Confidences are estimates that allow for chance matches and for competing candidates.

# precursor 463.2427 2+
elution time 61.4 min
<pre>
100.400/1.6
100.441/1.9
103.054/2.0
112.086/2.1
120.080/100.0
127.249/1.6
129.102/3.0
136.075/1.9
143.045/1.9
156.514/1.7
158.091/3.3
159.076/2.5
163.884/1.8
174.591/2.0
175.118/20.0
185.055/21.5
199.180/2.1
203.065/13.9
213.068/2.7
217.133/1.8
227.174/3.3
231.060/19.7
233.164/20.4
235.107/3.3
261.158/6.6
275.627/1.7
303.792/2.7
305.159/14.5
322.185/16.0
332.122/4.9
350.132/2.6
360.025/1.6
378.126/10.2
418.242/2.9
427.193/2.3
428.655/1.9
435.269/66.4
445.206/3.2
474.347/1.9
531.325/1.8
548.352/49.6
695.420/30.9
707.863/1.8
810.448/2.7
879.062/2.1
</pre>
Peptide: DDFIIFR - near certain, 99%
Modified residues: none
Mass error: +0.4 ppm
Share of listed intensity explained: 84%
Cleavages seen: 6 of 6
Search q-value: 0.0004
Measured neutral mass: 924.471 Da
Peptide ends: one end was not made by the enzyme
Residues whose order the peaks leave open: none
Ion assignments:
- 112.09: imm R-17
- 120.08: imm F
- 158.09: y1-17
- 175.12: y1
- 199.18: internal II-28
- 203.07: a2
- 227.17: internal II
- 231.06: b2
- 233.16: internal FI-28
- 261.16: internal FI
- 305.16: y2-17
- 322.19: y2
- 350.13: a3
- 378.13: b3
- 418.24: y3-17
- 435.27: y3
- 531.33: y4-17
- 548.35: y4
- 695.42: y5
- 810.45: y6

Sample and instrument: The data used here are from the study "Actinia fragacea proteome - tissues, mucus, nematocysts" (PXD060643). Sample from Actinia fragacea. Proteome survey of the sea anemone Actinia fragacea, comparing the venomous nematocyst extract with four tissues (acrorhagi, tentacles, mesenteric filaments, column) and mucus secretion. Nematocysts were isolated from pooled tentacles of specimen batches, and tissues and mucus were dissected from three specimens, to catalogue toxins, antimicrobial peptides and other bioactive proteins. Experimental condition: extract: SDT buffer protein extract, trypsin digest. Proteolytic enzyme: trypsin. Recorded on Q Exactive HF.